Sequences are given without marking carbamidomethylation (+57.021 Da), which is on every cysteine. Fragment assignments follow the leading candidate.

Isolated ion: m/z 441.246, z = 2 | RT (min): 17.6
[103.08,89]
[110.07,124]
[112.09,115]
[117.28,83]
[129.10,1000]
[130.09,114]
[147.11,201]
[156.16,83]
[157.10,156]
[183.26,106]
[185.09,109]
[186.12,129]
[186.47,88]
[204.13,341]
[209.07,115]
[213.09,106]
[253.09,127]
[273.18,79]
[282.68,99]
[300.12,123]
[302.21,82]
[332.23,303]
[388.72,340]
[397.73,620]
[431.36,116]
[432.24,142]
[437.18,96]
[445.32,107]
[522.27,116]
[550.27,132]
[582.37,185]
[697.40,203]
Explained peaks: {"147.11": "y1+", "204.13": "y2+", "332.23": "y3+", "445.32": "y4+", "582.37": "y5+", "697.40": "y6+", "397.73": "y7++", "185.09": "b2+", "300.12": "b3+", "437.18": "b4+", "550.27": "b5+", "129.10": "y1-H2O+", "130.09": "y1-NH3+", "186.12": "y2-H2O+", "388.72": "y7-H2O++", "157.10": "a2+", "522.27": "a5+", "432.24": "prec-H2O++", "213.09": "int. PD", "253.09": "int. DH", "110.07": "imm. H"}
Putative peptide: SPDHIKGK, confident, 99%
Calculated mass: 880.4767 Da
Matched intensity: 82%
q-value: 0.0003
Organism: Homo sapiens
Stretches of unproven order: none

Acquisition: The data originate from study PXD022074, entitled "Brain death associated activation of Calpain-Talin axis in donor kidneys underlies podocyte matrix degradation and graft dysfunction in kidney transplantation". The sample material stems from Homo sapiens. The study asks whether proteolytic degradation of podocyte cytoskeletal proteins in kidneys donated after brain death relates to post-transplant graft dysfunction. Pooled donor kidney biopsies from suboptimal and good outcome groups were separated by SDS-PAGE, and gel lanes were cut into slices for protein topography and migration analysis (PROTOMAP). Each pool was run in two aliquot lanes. Sample details: run type: fraction series; material: kidney cortex biopsy, pooled; fraction: gel slice 10. The proteins were cleaved with trypsin. Tandem mass spectra were obtained on Q Exactive HF.